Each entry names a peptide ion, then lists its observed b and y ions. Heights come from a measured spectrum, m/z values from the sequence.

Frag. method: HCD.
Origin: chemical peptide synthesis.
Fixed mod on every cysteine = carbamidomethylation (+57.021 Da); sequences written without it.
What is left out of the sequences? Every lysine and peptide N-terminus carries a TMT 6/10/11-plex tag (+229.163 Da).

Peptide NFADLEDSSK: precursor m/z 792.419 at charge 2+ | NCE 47
<peaks>
344.213;100 = b1
376.276;19 = y1
491.282;28 = b2
550.340;20 = y3
562.319;14 = b3
665.367;5 = y4
677.346;44 = b4
790.430;4 = b5
794.409;2 = y5
907.493;2 = y6
919.472;2 = b6
1034.499;2 = b7
1093.557;1 = y8
</peaks>

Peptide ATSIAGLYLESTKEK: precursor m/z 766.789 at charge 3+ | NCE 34
<peaks>
301.207;66 = b1
376.276;50 = y1
402.255;47 = b2
431.792;4 = y3^2+
482.316;5 = y4^2+
489.287;100 = b3
505.318;26 = y2
525.832;13 = y5^2+
590.353;5 = y6^2+
602.371;59 = b4
646.895;6 = y7^2+
673.408;41 = b5
728.427;6 = y8^2+
730.430;98 = b6
</peaks>

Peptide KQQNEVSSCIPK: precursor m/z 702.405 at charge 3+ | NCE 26
<peaks>
237.168;7 = y2^2+
376.276;10 = y1
422.276;7 = b3^2+
473.328;100 = y2
479.298;4 = b4^2+
543.819;46 = b5^2+
586.413;10 = y3
593.353;55 = b6^2+
636.869;25 = b7^2+
680.385;16 = b8^2+
760.401;54 = b9^2+
816.943;84 = b10^2+
833.475;16 = y5
920.507;28 = y6
1019.576;9 = y7
</peaks>

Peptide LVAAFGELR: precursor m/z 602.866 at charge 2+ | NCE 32
<peaks>
175.119;41 = y1
288.203;100 = y2
343.254;41 = b1
382.208;1 = y7^2+
442.323;25 = b2
474.267;6 = y4
513.360;16 = b3
584.397;27 = b4
621.336;5 = y5
692.373;9 = y6
731.465;15 = b5
763.410;23 = y7
788.487;15 = b6
862.478;34 = y8
917.529;65 = b7
1030.613;10 = b8
</peaks>

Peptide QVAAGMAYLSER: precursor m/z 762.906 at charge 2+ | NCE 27
<peaks>
175.119;69 = y1
358.229;100 = b1
391.194;7 = y3
457.297;64 = b2
504.278;8 = y4
528.334;33 = b3
599.371;28 = b4
656.393;14 = b5
787.433;19 = b6
858.471;32 = b7
926.440;26 = y8
997.477;22 = y9
1021.534;23 = b8
1068.514;45 = y10
1134.618;8 = b9
1167.583;43 = y11
1350.693;12 = b11
</peaks>

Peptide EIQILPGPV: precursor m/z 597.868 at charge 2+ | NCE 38
<peaks>
215.139;100 = y2
272.160;32 = y3
359.213;14 = b1
369.213;49 = y4
472.297;19 = b2
482.297;3 = y5
600.355;90 = b3
713.440;74 = b4
826.524;33 = b5
980.598;3 = b7
</peaks>

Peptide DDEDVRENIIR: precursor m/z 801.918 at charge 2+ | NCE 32
<peaks>
175.119;54 = y1
288.203;6 = y2
345.197;27 = b1
401.287;4 = y3
450.275;48 = y7^2+
460.224;32 = b2
480.235;2 = b6^2+
507.788;7 = y8^2+
515.330;17 = y4
572.309;44 = y9^2+
589.267;10 = b3
601.778;5 = b8^2+
629.823;100 = y10^2+
644.373;8 = y5
658.320;9 = b9^2+
704.294;79 = b4
714.862;20 = b10^2+
800.474;3 = y6
803.362;5 = b5
899.542;50 = y7
959.463;4 = b6
1014.569;7 = y8
1088.506;6 = b7
1143.612;14 = y9
1202.549;3 = b8
1258.639;11 = y10
1315.633;4 = b9
1428.717;19 = b10
</peaks>

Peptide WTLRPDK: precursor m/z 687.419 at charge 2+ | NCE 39
<peaks>
376.276;100 = y1
393.745;3 = b4^2+
416.250;24 = b1
429.274;6 = y5^2+
479.798;3 = y6^2+
491.303;4 = y2
499.785;36 = b6^2+
517.297;18 = b2
588.355;55 = y3
630.381;15 = b3
744.457;24 = y4
786.482;16 = b4
857.541;3 = y5
958.588;9 = y6
998.562;55 = b6
</peaks>

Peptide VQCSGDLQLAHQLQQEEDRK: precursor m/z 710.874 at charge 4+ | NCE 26
<peaks>
655.695;50 = y14^3+
701.878;50 = y9^2+
770.407;100 = y10^2+
805.926;50 = y11^2+
876.408;50 = b6
</peaks>

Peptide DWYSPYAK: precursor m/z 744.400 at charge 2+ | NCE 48
<peaks>
345.197;100 = b1
376.276;23 = y1
447.313;13 = y2
531.276;20 = b2
610.376;6 = y3
694.340;11 = b3
707.429;10 = y4
781.372;6 = b4
794.461;5 = y5
</peaks>

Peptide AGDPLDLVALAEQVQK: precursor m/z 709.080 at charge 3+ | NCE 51
<peaks>
301.207;6 = b1
358.229;5 = b2
376.276;22 = y1
473.256;93 = b3
504.334;20 = y2
570.308;24 = b4
603.403;8 = y3
683.393;7 = b5
731.461;2 = y4
798.419;100 = b6
860.504;1 = y5
911.504;17 = b7
931.541;1 = y6
1010.572;2 = b8
1081.609;1 = b9
</peaks>

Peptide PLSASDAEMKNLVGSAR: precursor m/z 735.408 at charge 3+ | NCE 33
<peaks>
175.119;62 = y1
246.156;4 = y2
327.223;3 = b1
333.188;3 = y3
390.210;12 = y4
440.307;19 = b2
489.278;10 = y5
527.339;14 = b3
537.335;3 = y8^2+
598.376;8 = b4
602.362;8 = y6
602.855;18 = y9^2+
667.377;7 = y10^2+
702.895;100 = y11^2+
716.405;19 = y7
744.910;18 = b10^2+
760.409;4 = y12^2+
800.435;46 = b6
801.932;27 = b11^2+
803.925;7 = y13^2+
839.443;10 = y14^2+
858.474;15 = b12^2+
871.472;12 = b7
882.959;18 = y15^2+
908.008;8 = b13^2+
936.519;7 = b14^2+
939.501;21 = y16^2+
980.035;11 = b15^2+
1000.515;17 = b8
1015.553;22 = b16^2+
1073.663;4 = y8
1131.555;6 = b9
1333.746;5 = y10
1404.783;6 = y11
1519.810;3 = y12
1606.842;5 = y13
1764.911;4 = y15
</peaks>

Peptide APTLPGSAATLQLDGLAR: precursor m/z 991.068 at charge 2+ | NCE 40
<peaks>
175.119;24 = y1
246.156;3 = y2
301.207;57 = b1
398.260;8 = b2
416.262;100 = y4
499.308;30 = b3
531.289;5 = y5
612.392;20 = b4
644.373;3 = y6
766.466;2 = b6
772.431;4 = y7
853.498;3 = b7
885.515;4 = y8
924.535;2 = b8
986.563;4 = y9
995.572;3 = b9
1057.600;4 = y10
1096.620;2 = b10
1128.637;3 = y11
1215.669;2 = y12
1272.691;4 = y13
1369.743;22 = y14
1482.828;2 = y15
1680.928;4 = y17
</peaks>

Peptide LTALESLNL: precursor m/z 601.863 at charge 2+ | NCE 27
<peaks>
132.102;7 = y1
246.145;82 = y2
343.254;3 = b1
359.229;6 = y3
444.302;5 = b2
446.261;2 = y4
515.339;29 = b3
628.423;55 = b4
757.466;85 = b5
844.498;100 = b6
957.582;42 = b7
1071.625;8 = b8
</peaks>